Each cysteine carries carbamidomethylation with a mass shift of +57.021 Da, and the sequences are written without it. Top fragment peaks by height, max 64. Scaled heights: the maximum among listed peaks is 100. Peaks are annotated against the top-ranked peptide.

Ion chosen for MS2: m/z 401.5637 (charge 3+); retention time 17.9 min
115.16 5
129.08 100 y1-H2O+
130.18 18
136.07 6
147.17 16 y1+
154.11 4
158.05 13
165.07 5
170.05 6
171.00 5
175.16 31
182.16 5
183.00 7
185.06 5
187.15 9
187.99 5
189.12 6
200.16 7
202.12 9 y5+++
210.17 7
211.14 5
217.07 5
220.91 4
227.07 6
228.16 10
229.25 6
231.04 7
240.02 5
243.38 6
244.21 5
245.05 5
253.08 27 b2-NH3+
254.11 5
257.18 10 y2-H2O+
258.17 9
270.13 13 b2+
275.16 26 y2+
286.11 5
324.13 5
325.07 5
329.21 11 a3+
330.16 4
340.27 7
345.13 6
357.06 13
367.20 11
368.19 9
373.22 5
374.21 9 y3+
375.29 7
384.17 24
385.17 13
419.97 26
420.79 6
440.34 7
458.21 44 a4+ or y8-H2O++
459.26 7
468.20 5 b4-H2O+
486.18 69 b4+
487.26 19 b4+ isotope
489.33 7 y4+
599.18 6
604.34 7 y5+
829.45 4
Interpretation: LRSEIDS(+27.99)VKK
Confidence: highly likely
Modified residues: formylation on S7
Elemental formula: C51H91N15O18
Monoisotopic mass: 1201.6667 Da
Precursor mass error: +2.2 ppm
Explained intensity: 49%
Bond coverage: 7 of 9
Observed mass: 1201.669 Da

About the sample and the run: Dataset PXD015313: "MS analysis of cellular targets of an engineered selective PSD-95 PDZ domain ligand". Derived from Rattus norvegicus. Sample details: strain: Sprague-Dawley; material: brain lysate pull-down; extract: streptavidin pull-down, in-gel tryptic digest. The digestion used trypsin. Instrument used: Orbitrap Fusion Lumos. Fragmentation used: HCD. Expect fragment mass errors of up to 0.5 m/z.